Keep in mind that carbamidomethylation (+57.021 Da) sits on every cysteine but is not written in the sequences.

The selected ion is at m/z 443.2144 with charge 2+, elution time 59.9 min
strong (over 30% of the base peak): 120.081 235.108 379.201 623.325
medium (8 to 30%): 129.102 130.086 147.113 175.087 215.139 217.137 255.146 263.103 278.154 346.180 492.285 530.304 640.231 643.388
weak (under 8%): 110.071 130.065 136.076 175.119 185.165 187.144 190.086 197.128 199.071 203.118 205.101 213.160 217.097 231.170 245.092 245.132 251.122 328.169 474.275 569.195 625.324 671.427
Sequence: DFMITMK, probability 99%
Monoisotopic mass: 884.4136 Da
Precursor mass error: +0.7 ppm
Intensity explained: 75%
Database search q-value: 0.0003
Observed mass: 884.414 Da
Ions assigned:
a_2 235.108
y_5 623.325
immonium F 120.081
y_3 379.201
y_1 147.113
y_4 492.285
y_2 278.154
b_2 263.103
y_1-H2O 129.102
int. MIT 346.180
int. IT 215.139
int. MI-CO 217.137
y_1-NH3 130.086
int. MIT-H2O 328.169
int. MI 245.132
int. IT-H2O 197.128
b_2-H2O 245.092
y_4-H2O 474.275
int. IT-CO 187.144

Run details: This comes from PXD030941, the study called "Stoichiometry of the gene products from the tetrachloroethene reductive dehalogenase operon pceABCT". Organism(s): Dehalobacter restrictus. Proteolysis was carried out with trypsin. Precursors were fragmented using HCD; instrument: Orbitrap Exploris 480.